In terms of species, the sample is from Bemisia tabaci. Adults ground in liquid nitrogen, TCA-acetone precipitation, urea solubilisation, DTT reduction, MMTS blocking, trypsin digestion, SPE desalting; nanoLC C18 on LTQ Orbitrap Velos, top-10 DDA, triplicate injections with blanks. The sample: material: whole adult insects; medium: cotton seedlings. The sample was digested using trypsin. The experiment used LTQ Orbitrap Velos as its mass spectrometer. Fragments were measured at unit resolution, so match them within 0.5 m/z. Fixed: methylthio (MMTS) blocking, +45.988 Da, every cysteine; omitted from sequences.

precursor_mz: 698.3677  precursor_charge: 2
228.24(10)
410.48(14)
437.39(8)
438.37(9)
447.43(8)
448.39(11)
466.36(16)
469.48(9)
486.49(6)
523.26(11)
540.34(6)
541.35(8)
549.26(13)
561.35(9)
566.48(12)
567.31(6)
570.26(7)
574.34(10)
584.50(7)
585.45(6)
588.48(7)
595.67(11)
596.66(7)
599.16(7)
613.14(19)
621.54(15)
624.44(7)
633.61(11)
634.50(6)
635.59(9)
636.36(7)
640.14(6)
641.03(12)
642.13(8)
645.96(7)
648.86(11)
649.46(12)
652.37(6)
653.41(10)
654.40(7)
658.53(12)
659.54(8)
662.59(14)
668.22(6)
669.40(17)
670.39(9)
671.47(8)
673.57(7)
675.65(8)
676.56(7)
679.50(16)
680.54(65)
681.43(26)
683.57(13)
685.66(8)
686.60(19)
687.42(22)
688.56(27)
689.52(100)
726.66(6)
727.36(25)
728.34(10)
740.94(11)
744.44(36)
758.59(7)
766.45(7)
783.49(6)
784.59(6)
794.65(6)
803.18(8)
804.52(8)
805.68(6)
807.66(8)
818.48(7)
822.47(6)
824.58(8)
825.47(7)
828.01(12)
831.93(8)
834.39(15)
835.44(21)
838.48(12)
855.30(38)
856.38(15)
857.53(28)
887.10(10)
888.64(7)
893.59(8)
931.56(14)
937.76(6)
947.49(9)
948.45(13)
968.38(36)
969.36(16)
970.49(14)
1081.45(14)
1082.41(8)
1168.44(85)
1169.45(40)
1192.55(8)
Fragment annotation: 466.36: y4, 613.14: y5 +F, 727.36: y6 +N, 855.30: y7 +Q, 968.38: y8 +L, 1081.45: y9 +L, 1168.44: y10 +S, 648.86: y11(2+) +Q, 228.24: b2 +VQ, 669.40: b6, 783.49: b7 +N, 1192.55: b10 +FFD, 523.26: b5-H2O, 652.37: b6-NH3, 766.45: b7-NH3, 541.35: b5 or y9(2+), 689.52: precursor-H2O(2+), 670.39: b6 M+1, 728.34: y6 M+1, 856.38: y7 M+1, 969.36: y8 M+1, 1082.41: y9 M+1, 1169.45: y10 M+1
Assignment: VQSLLQNFFDGK
Certainty: very high
PTMs: none
Elemental formula: C64H98N16O19
Calculated monoisotopic mass: 1394.7194 Da
Precursor error: +1.0 ppm
Backbone bonds with an ion: 9 of 11
Observed mass: 1394.721 Da
Order not shown by the fragments: F9-D10, G11-K12